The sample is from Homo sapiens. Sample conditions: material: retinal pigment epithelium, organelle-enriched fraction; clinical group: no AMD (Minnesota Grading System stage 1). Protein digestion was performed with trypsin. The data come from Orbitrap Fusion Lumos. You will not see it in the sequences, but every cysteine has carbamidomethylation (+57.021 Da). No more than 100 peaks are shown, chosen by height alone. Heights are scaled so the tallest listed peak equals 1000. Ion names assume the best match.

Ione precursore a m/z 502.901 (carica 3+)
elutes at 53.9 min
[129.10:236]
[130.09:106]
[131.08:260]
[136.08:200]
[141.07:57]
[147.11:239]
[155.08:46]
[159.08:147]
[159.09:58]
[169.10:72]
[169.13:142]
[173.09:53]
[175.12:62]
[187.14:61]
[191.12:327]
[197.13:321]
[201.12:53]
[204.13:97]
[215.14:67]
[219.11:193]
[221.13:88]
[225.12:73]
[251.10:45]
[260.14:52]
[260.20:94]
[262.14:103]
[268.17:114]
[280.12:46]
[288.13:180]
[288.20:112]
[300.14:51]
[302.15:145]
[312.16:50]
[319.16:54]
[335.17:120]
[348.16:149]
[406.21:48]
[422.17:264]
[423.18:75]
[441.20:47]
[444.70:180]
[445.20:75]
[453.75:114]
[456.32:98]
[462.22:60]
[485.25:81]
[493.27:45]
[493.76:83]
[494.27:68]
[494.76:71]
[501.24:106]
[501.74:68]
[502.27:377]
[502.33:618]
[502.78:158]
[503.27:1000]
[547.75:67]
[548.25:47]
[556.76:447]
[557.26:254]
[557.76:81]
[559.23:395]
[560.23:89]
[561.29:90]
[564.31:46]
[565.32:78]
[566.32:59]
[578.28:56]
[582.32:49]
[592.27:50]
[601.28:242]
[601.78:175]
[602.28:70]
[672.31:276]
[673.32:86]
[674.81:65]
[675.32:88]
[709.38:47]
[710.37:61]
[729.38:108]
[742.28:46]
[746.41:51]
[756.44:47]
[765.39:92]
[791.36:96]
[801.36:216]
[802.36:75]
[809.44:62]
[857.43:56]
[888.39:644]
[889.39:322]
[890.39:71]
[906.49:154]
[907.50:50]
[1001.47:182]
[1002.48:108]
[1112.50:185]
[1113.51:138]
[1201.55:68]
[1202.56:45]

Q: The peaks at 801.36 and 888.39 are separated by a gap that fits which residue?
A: A difference of 87.03 is observed; it matches serine (S), residue mass 87.03.

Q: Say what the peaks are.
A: y1 +K 147.11; y2 +D 262.14; y3 +C 422.17; y4 +H 559.23; y4(2+) 280.12; y5 +L 672.31; y6 +E 801.36; y7 +S 888.39; y7(2+) 444.70; y8 +L 1001.47; y8(2+) 501.24; y10 +AT[Formyl] 1201.55; y10(2+) 601.28; y11(2+) +F 674.81; b2 +GT 159.08; y1-18 129.10; y1-17 130.09; y9-18 1112.50; y9-18(2+) 556.76; y10-18(2+) 592.27; b2-18 141.07; b3-18 288.13; a2 131.08; int FA-28 191.12; int LS 201.12; int FA 219.11; int FAT[Formyl] 348.16; y7(2+) iso1 445.20; y8(2+) iso1 501.74; y9-18(2+) iso1 557.26; y9-18(2+) iso2 557.76; y4 iso1 560.23; y10(2+) iso1 601.78; y10(2+) iso2 602.28; y5 iso1 673.32; y11(2+) iso1 675.32; y6 iso1 802.36; y7 iso1 889.39; y8 iso1 1002.48; y9-18 iso1 1113.51; y10 iso1 1202.56

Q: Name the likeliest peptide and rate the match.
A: GTFAT[Formyl]LSELHCDK (90%)

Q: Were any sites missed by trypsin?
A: No, none.

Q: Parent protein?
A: Hemoglobin subunit beta (HBB, P68871), residues 84 to 96.

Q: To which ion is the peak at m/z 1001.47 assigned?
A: m/z 1001.47 is labelled y8, which refers to the last 8 residues (LSELHCDK), charge 1+.

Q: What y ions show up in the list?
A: y1, y2, y3, y4, y5, y6, y7, y8, y10 and y11.